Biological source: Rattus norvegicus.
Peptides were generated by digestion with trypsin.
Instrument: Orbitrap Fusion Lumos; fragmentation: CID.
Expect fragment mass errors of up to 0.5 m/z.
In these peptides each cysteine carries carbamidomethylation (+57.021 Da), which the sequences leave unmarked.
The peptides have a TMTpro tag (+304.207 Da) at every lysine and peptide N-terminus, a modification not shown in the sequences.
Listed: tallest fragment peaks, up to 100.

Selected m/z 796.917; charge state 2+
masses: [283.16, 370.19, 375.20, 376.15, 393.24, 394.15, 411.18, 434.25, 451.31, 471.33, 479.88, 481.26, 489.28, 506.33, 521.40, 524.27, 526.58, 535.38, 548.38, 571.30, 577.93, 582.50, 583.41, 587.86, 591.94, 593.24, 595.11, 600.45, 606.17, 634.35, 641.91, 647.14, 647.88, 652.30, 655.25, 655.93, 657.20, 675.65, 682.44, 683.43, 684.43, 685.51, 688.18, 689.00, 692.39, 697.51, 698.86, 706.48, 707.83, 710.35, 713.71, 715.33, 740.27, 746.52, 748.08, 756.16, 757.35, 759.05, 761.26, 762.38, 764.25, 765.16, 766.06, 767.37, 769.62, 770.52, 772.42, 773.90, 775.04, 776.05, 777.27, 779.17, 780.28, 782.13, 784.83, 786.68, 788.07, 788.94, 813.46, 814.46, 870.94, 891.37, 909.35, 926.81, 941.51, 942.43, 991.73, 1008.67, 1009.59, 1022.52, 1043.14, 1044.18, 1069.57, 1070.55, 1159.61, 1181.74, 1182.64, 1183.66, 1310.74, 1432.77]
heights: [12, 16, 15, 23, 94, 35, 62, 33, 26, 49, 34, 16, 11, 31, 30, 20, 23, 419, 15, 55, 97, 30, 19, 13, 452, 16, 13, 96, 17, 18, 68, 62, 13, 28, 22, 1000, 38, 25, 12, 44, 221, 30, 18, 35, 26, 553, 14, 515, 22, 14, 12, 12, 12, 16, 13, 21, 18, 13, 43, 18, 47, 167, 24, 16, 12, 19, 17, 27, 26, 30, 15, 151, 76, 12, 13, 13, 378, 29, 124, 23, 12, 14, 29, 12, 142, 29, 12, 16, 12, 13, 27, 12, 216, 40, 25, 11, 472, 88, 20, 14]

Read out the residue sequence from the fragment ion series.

The precursor ion (m/z 796.917, charge 2+) has a neutral mass of 1591.819 Da.

y series, reading in from the C-terminus, initial value water plus a proton (19.018):
y? 411.18: +392.16 = residues left unassigned
y? 524.27: +113.09 = L/I
y? 652.30: +128.03 = Q
y? 909.35: +257.05 = a gap consistent with A + W, or C(+57.02) + P, or E + Q, or R + T
y? 1159.61: +250.26 = a gap consistent with H + L/I, or S + Y
From: last y ion; to: whole peptide (MH+); difference: 433.22 = E with the terminal +304.21

The b ladder begins at 1.007 (a proton) and is read from the N-terminus:
b1 434.25: +433.24 = E with the terminal +304.21
b2 571.30: +137.05 = H
b3 684.43: +113.13 = L/I
b4 813.46: +129.03 = E
b5 941.51: +128.05 = Q
b6 1069.57: +128.06 = Q
b7 1182.64: +113.07 = L/I
Whole peptide (MH+, less water) minus the last b ion: 392.18 = residues left unassigned

Partial sequence: EHLEQQL(392.16 Da). Any L could be I.

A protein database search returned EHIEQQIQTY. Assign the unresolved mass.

392.16 = QTY (calculated 392.170)
Calculated mass 1591.817 Da; observed 1591.819 Da.

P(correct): 0.99
Ions assigned:
mz,ion
655.93,b8^2
697.51,b9-18^2
706.48,b9^2
1182.64,b7
591.94,b7^2
535.38,b6^2
788.07,precursor-18^2
684.43,b3
1069.57,b6
941.51,b5
813.46,b4
393.24,y3-18
1183.66,b7+i
411.18,y3
571.30,b2
1070.55,b6+i
434.25,b1
506.33,y4-18
685.51,b3+i
909.35,y7
942.43,b5+i
652.30,y5
1159.61,y9
814.46,b4+i
524.27,y4